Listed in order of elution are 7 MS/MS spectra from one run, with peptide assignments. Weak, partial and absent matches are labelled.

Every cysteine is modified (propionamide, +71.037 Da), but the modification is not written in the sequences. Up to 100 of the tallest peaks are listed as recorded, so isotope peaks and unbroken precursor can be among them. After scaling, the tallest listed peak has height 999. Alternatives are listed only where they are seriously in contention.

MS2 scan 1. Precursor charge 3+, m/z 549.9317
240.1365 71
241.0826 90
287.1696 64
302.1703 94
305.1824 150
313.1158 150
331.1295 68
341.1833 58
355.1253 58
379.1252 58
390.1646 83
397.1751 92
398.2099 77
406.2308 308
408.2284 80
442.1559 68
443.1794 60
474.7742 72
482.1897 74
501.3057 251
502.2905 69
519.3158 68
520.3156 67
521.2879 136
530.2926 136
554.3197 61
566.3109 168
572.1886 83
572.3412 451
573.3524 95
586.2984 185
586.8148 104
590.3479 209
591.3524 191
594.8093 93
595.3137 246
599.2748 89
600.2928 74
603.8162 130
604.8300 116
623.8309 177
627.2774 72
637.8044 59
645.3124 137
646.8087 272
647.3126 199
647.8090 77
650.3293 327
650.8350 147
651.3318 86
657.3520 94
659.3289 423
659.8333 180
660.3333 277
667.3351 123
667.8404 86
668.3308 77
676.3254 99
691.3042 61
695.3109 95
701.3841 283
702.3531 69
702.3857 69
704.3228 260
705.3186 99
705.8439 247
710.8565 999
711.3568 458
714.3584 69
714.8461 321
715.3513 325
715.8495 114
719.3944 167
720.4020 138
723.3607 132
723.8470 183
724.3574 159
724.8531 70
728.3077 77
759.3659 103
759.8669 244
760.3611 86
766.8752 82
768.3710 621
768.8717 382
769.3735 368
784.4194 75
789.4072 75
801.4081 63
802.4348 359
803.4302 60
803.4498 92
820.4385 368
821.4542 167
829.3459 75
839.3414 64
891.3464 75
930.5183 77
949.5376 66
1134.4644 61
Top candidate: DSQEEEKT(-18.01)EALTSAK
How sure: tentative
Lower-ranked matches: DSQEEEKTE(-18.01)ALTSAK [doubtful]; DSQEEE(-18.01)KTEALTSAK [doubtful]; DSQE(-18.01)EEKTEALTSAK [doubtful]
The site of the modification is ambiguous.
Neutral mass: 1646.773 Da
Peaks accounted for (top candidate): 572.34 y6-H2O, 659.33 y12++, 802.43 y8, 650.33 y12-H2O++, 715.35 y13-NH3++ M+1, 714.85 y13-NH3++, 406.23 y4, 701.38 y7-H2O, 660.33 y12++ M+2, 501.31 y5-H2O, 590.35 y6, 586.30 y11-NH3++, 659.83 y12++ M+1, 719.39 y7, 305.18 y3, 313.12 b3-H2O, 650.84 y12-H2O++ M+1, 720.40 y7 M+1, 521.29 y10-H2O++, 530.29 y10++, 723.36 y13++, 715.85 y13-NH3++ M+2, 302.17 int(LTS), 594.81 y11++, 651.33 y12-H2O++ M+2, 572.19 b5-NH3, 766.88 y14++, 930.52 y9, 784.42 y8-H2O, 502.29 y5-NH3, 714.36 y13-H2O++, 702.39 y7-H2O M+1, 331.13 b3, 442.16 b4-H2O, 519.32 y5, 287.17 y3-H2O, 341.18 int(EKT(-18.01))

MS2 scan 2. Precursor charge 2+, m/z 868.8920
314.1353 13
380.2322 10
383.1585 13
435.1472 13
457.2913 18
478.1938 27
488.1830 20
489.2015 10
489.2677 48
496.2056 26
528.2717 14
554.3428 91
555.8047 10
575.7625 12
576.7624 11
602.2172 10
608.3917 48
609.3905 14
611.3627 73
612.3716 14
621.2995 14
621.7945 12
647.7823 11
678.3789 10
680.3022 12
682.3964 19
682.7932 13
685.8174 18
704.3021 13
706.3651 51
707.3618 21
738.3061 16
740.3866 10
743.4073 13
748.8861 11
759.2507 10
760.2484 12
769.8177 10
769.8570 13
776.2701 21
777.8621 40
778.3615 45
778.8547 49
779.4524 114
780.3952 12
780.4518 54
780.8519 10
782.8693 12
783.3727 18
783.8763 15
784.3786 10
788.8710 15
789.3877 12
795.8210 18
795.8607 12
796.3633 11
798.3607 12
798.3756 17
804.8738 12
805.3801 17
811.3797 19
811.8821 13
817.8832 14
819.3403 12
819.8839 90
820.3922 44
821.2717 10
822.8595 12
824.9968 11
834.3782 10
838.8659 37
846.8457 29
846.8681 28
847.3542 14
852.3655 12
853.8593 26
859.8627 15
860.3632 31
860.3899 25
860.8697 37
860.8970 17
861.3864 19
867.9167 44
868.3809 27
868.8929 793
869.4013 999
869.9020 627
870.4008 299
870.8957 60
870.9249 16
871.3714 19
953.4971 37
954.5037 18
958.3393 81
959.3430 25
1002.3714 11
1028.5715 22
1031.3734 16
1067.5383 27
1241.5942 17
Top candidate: (-18.01)-EAPSECNCPAGPPGKR
How sure: leaning
Neutral mass: 1735.769 Da
Peaks accounted for: 869.40 p++ M+1, 868.89 p++, 869.90 p++ M+2, 870.40 p++ M+3, 779.45 y8, 554.34 y5, 958.34 b8, 611.36 y6, 780.45 y8 M+1, 778.36 y14++ M+1, 777.86 y14++, 953.50 y9, 1067.54 y10, 478.19 b5-H2O, 496.21 b5, 860.39 p-NH3++, 959.34 b8 M+1, 776.27 int(PSECNC), 488.18 int(PSEC), 682.40 y7, 685.82 y12++, 457.29 y4, 954.50 y9 M+1, 1241.59 y11, 805.38 y15-NH3++ M+1, 860.90 p-NH3++ M+1, 612.37 y6 M+1, 621.30 y11++, 314.14 int(PSE), 804.87 y15-NH3++, 380.23 int(PPGK)

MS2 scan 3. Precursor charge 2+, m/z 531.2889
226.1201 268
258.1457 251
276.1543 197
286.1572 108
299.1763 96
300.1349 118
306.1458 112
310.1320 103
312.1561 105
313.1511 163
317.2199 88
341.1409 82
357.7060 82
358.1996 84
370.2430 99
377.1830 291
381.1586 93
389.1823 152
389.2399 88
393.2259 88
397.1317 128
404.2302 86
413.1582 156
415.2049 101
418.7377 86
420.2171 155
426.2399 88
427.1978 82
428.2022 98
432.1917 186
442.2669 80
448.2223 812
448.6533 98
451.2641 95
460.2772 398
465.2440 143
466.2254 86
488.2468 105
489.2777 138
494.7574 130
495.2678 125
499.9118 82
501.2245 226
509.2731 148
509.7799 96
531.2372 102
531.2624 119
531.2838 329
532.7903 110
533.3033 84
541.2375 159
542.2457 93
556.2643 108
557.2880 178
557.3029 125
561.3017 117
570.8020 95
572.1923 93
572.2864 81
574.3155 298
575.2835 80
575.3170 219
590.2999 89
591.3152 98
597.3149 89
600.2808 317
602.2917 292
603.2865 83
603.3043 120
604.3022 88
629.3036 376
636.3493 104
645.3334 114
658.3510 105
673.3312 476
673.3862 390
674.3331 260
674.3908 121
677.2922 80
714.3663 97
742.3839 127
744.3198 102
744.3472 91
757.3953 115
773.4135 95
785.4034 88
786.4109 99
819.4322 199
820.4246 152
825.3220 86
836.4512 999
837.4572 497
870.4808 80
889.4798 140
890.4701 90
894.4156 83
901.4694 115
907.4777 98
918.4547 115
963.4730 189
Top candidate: T(-18.01)AAYVNAIEK
How sure: fairly confident
Bonds covered: 7 of 9
Neutral mass: 1060.563 Da
Peaks accounted for: 836.45 y7, 837.46 y7 M+1, 673.33 b7, 460.28 y4, 673.39 y6, 531.28 p++, 574.32 y5, 602.29 b6, 377.18 int(YVN), 226.12 b3, 674.33 b7 M+1, 258.15 y2-H2O, 575.32 y5 M+1, 819.43 y7-NH3, 276.15 y2, 557.29 y5-NH3, 389.18 b4, 889.48 y8-H2O, 674.39 y6 M+1, 645.33 a7, 306.15 int(AAY), 488.25 b5, 786.41 b8, 907.48 y8, 890.47 y8-NH3, 389.24 y3, 442.27 y4-H2O

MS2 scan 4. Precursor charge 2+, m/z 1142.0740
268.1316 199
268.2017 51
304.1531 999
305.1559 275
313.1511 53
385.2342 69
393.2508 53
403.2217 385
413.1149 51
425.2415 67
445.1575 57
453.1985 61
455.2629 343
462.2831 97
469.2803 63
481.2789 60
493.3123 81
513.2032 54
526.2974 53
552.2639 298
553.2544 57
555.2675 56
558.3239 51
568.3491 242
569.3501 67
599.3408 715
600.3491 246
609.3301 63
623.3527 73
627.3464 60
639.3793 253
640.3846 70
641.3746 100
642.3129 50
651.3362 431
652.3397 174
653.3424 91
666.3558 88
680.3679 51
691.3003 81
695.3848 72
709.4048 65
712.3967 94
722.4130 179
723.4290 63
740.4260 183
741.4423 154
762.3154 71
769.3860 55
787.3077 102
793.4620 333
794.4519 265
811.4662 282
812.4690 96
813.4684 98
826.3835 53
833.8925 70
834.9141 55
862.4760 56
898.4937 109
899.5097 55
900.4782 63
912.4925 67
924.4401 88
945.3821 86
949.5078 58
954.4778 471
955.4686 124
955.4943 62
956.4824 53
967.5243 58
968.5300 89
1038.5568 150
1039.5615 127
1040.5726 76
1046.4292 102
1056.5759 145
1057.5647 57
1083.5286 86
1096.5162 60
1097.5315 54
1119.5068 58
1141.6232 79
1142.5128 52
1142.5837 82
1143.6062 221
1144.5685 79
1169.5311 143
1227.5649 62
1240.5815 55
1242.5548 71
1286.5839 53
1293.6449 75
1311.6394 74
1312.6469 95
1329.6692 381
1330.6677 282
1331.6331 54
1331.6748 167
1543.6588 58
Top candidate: VVNAAIATASSASGEPEEPVVPST
How sure: confident
Bonds covered: 12 of 23
Taxon: Homo sapiens
Neutral mass: 2282.133 Da
Termini: one end was not made by the enzyme
Peaks accounted for: 304.15 y3, 599.34 y6, 954.48 y9, 651.34 int(PEEPVV), 403.22 y4, 1329.67 b15, 455.26 b5, 793.46 b9-H2O, 552.26 int(PEEPV), 811.47 b9, 1330.67 b15 M+1, 305.16 y3 M+1, 794.45 b9-NH3, 639.38 b7, 600.35 y6 M+1, 568.35 b6, 740.43 b8, 722.41 b8-H2O, 652.34 int(PEEPVV) M+1, 1331.67 b15 M+2, 1038.56 b12-H2O, 1056.58 b12, 1039.56 b12-H2O M+1, 898.49 b10, 813.47 b9 M+2, 812.47 b9 M+1, 1312.65 b15-NH3, 653.34 int(PEEPVV) M+2, 1083.53 y10, 1040.57 b12-H2O M+2, 1311.64 b15-H2O, 640.38 b7 M+1, 425.24 int(EPVV), 569.35 b6 M+1, 1227.56 y12, 453.20 int(PEEP), 967.52 b11-H2O, 393.25 int(PVVP)

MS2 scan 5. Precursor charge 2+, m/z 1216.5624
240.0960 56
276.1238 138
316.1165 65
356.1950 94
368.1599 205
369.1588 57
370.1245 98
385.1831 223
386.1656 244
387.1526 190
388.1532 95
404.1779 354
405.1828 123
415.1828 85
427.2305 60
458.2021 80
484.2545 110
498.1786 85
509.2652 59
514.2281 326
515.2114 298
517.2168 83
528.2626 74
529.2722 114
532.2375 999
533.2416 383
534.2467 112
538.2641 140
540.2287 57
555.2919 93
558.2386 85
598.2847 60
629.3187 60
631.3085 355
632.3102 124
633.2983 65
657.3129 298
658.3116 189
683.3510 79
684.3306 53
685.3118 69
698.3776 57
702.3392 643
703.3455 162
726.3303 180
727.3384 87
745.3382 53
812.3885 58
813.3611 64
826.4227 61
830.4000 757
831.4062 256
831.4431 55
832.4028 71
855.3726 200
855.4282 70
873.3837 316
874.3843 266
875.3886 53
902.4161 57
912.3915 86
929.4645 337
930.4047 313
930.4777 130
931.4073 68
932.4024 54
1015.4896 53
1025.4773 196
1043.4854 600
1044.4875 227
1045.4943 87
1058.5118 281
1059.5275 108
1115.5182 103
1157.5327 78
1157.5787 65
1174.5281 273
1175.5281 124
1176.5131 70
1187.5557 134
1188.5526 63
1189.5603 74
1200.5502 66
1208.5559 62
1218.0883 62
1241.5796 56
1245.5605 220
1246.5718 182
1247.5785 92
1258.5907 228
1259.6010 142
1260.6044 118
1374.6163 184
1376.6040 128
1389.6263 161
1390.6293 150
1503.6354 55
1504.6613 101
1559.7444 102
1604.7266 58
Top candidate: VAEDLESEGLMAEEVQAVQQQE
How sure: confident
Bonds covered: 16 of 21
Taxon: Homo sapiens
Neutral mass: 2431.110 Da
Termini: one end was not made by the enzyme
Peaks accounted for: 532.24 y4, 830.40 y7, 702.34 y6, 1043.49 b10, 533.24 y4 M+1, 631.31 y5, 404.18 y3, 929.46 y8, 514.23 y4-H2O, 873.38 b8, 930.40 b9, 515.21 y4-NH3, 657.31 b6, 1058.51 y9, 1174.53 b11, 874.38 b8 M+1, 831.41 y7 M+1, 386.17 y3-H2O, 1258.59 y11, 1044.49 b10 M+1, 385.18 int(QQQ), 1245.56 b12, 855.37 b8-H2O, 1025.48 b10-H2O, 387.15 y3-NH3, 658.31 b6 M+1, 1374.62 b13, 1246.57 b12 M+1, 726.33 b7-H2O, 703.35 y6 M+1, 1389.63 y12, 1390.63 y12 M+1, 1259.60 y11 M+1, 276.12 y2, 1187.56 y10, 632.31 y5 M+1, 1175.53 b11 M+1, 405.18 y3 M+1, 1260.60 y11 M+2, 534.25 y4 M+2, 484.25 int(VQQQ), 1559.74 y14, 388.15 y3-NH3 M+1, 356.20 int(VQQ), 1247.58 b12 M+2, 727.34 b7-H2O M+1, 1045.49 b10 M+2, 912.39 b9-H2O, 415.18 b4, 528.26 b5, 1189.56 y10 M+2, 832.40 y7 M+2, 685.31 y6-NH3, 931.41 b9 M+1, 316.12 int(AED), 813.36 y7-NH3, 1188.55 y10 M+1, 427.23 int(QAVQ), 812.39 y7-H2O, 902.42 a9, 1241.58 y11-NH3, 1503.64 b14, 932.40 b9 M+2, 684.33 y6-H2O, 875.39 b8 M+2, 1015.49 a10

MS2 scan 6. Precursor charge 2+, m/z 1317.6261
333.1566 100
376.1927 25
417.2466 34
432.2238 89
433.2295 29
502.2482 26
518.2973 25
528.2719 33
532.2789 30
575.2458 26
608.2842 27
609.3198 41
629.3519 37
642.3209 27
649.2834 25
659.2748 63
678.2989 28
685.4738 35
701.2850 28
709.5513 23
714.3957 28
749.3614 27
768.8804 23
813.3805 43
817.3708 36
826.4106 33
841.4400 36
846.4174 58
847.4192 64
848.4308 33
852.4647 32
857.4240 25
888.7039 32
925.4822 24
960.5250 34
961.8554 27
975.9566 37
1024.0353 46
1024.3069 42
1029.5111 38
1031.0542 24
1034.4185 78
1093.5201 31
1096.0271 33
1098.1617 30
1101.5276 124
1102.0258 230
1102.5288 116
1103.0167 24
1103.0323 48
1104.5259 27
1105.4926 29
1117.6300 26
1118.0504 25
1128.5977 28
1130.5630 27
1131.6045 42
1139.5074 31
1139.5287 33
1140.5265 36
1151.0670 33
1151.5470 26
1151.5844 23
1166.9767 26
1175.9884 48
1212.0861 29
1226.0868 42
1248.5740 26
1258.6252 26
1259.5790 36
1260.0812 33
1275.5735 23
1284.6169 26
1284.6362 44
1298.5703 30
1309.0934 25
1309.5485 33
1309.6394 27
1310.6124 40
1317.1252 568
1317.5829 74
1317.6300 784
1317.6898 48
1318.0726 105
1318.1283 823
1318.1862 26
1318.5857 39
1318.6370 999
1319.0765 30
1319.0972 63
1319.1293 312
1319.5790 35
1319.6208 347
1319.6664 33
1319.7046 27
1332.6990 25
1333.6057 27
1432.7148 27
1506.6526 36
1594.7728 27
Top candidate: no reliable match
Neutral mass: 2633.238 Da

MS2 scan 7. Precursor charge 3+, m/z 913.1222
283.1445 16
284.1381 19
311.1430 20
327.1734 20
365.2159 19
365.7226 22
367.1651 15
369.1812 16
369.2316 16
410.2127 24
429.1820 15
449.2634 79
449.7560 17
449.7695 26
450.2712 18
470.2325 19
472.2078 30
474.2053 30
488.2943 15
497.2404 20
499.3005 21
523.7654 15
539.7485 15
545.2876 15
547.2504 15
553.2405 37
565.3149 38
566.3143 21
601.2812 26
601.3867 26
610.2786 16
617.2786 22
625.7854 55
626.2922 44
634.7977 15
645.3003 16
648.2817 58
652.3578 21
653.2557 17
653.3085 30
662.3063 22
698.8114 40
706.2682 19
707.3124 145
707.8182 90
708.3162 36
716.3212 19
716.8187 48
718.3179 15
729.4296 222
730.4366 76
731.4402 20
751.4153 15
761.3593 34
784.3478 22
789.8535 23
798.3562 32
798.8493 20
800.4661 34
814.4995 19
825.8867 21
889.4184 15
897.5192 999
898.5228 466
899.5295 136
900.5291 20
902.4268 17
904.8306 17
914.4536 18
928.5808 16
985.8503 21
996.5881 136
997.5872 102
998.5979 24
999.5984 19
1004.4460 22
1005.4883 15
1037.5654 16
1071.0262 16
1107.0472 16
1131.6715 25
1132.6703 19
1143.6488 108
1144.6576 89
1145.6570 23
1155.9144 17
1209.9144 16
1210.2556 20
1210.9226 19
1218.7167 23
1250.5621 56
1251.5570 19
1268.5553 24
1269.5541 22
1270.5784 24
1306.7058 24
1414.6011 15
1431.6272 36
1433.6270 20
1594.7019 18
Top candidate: VSSASTDLQDYTYYFVPAPWLSVK
How sure: fairly confident
Bonds covered: 11 of 23
Taxon: Homo sapiens
Neutral mass: 2736.345 Da
Termini: one end was not made by the enzyme
Peaks accounted for: 897.52 y8, 898.52 y8 M+1, 729.43 y6, 996.59 y9, 899.53 y8 M+2, 1143.65 y10, 997.59 y9 M+1, 1144.66 y10 M+1, 449.26 y8++, 730.44 y6 M+1, 648.28 b7, 1250.56 b12-H2O, 565.31 int(PAPWL), 1431.63 b13, 761.36 b8, 800.47 y7, 449.77 y8++ M+1, 998.60 y9 M+2, 1268.56 b12, 1306.71 y11, 1145.66 y10 M+2, 1004.45 b10, 1269.55 b12 M+1, 566.31 int(PAPWL) M+1, 731.44 y6 M+2, 900.53 y8 M+3, 1251.56 b12-H2O M+1, 365.22 y6++, 999.60 y9 M+3, 284.14 int(PW), 450.27 y8++ M+2, 1594.70 b14, 889.42 b9, 1414.60 b13-NH3

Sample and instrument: Origin (species): Homo sapiens. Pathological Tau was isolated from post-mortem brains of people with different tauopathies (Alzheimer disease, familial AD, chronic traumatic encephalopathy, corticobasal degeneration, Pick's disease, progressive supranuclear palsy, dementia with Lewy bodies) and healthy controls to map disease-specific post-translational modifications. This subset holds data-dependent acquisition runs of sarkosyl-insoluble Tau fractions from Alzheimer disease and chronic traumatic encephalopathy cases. The sample: material: cerebral cortex; clinical group: Alzheimer disease; extract: sarkosyl-insoluble fraction. The digesting enzyme was trypsin. The data come from timsTOF Pro.